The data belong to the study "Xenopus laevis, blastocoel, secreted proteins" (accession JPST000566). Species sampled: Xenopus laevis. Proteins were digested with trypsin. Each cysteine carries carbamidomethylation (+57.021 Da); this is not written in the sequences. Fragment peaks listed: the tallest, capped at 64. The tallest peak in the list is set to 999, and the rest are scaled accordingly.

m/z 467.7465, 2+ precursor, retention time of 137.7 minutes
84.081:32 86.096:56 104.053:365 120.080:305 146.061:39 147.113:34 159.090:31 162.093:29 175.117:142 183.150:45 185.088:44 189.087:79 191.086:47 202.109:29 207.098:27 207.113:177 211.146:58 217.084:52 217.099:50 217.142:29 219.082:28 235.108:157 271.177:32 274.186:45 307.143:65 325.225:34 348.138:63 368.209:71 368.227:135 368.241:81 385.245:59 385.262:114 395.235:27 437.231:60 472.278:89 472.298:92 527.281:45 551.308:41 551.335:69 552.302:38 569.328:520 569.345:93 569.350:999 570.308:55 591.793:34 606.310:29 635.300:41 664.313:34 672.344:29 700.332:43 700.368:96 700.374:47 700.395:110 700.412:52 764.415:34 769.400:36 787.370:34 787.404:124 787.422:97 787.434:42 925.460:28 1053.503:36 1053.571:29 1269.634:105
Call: FSMPSPIR (0.99)
Molecular formula: C42H67N11O11S; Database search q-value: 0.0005; Measured neutral mass: 933.478 Da
Interpreted peaks: imm. L/I (86.096); imm. M (104.053); imm. F (120.080); y1 (175.117); a2 (207.113); b2-18 (217.099); b2 (235.108); y2-17 (271.177); b3-18 (348.138); y3-17 (368.227); y3 (385.262); int PSPI (395.235); y4 (472.278); y5-18 (551.335); y5-17 (552.302); y5 (569.345); y6 (700.374); y7-18 (769.400); y7 (787.422)